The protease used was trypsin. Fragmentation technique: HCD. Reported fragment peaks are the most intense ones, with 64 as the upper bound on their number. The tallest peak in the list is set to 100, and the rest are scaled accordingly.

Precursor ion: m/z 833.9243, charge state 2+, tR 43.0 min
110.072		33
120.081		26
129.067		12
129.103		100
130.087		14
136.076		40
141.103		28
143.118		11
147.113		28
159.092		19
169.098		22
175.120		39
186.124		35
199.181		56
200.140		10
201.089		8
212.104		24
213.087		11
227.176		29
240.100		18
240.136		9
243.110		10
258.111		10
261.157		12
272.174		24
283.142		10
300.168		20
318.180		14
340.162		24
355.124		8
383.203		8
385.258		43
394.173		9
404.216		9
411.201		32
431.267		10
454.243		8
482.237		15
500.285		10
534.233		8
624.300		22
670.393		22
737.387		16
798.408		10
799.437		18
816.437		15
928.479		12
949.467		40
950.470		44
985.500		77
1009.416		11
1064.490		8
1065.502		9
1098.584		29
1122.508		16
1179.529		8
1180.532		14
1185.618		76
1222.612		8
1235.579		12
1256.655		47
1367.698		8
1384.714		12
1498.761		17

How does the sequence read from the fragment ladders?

The precursor sits at m/z 833.9243 with charge 2+, so the neutral mass is 1665.834 Da.

y ladder as read from the C-terminus, with water plus a proton (19.018) as the base:
y1 175.120: +156.102 = R
y2 272.174: +97.054 = P
y3 385.258: +113.084 = L/I
y4 500.285: +115.027 = D
y6 670.393: +170.108 = a mass that would fit A + V, or G + L/I
y7 799.437: +129.044 = E
y8 928.479: +129.042 = E
y9 985.500: +57.021 = G
y10 1098.584: +113.084 = L/I
y11 1185.618: +87.034 = S
y12 1256.655: +71.037 = A
y13 1384.714: +128.059 = Q
y14 1498.761: +114.047 = N
Difference between MH+ and the last y ion: 168.08 = a mass that would fit A + P

b-ion ladder, read starting at the N-terminus, from a single proton (1.007):
b2 169.098: +168.091 = a mass that would fit A + P
b3 283.142: +114.044 = N
b4 411.201: +128.059 = Q
b5 482.237: +71.036 = A

Sequence with mass gaps: (168.091 Da)NQASLGEE(170.108 Da)DLPR. I and L are not distinguished.

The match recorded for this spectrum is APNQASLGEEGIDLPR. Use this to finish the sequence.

Gap 168.091 -> AP (168.090)
Gap 170.108 -> GI (170.106)
Its calculated mass is 1665.832 Da, and the precursor gives 1665.834.

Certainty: confident, 99%
Fragment ions:
141.103,a2
169.098,b2
175.120,y1
272.174,y2
283.142,b3
340.162,int. PNQ
383.203,a4
385.258,y3
394.173,b4-NH3
411.201,b4
454.243,a5
482.237,b5
500.285,y4
670.393,y6
798.408,y15^2
799.437,y7
928.479,y8
985.500,y9
1098.584,y10
1185.618,y11
1256.655,y12
1367.698,y13-NH3
1384.714,y13
1498.761,y14